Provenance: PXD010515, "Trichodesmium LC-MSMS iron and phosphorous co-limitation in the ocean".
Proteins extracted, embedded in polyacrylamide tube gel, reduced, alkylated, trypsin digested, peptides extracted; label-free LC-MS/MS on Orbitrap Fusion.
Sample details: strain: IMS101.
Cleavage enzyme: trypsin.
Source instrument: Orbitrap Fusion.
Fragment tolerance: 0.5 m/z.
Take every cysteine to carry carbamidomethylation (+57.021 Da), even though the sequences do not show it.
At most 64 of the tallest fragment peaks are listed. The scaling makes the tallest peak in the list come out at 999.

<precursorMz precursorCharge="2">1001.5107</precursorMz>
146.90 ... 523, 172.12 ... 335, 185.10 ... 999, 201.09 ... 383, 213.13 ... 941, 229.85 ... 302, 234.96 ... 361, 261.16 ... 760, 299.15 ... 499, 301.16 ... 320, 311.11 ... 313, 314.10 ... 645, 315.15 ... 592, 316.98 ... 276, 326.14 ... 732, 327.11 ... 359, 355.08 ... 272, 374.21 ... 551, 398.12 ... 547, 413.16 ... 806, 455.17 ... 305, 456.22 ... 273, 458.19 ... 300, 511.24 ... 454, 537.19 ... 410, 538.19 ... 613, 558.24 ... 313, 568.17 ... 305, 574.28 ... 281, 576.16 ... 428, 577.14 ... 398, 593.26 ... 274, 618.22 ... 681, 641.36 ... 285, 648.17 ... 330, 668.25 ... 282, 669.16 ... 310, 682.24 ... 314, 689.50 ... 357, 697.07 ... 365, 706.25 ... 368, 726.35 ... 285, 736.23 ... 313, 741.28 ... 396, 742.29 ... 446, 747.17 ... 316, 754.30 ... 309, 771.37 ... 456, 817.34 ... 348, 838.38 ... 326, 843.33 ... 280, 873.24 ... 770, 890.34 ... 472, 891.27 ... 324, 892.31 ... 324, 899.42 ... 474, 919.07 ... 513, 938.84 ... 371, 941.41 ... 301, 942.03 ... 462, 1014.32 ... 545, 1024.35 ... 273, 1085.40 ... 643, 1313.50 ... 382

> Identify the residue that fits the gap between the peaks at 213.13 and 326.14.
The gap equals 113.01 and corresponds to leucine or isoleucine (L/I), which has a residue mass of 113.08.

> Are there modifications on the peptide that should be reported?
None to report.

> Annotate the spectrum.
- 261.16: y2
- 374.21: y3
- 537.19: y4
- 771.37: y6
- 899.42: y7
- 1014.32: y8
- 1085.40: y9
- 1313.50: y11
- 213.13: b2
- 326.14: b3
- 185.10: a2

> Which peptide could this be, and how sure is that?
IVLAEYDLADQAYYLNK (confidence 99%)

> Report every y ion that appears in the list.
y2, y3, y4, y6, y7, y8, y9 and y11.

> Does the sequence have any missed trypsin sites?
Zero.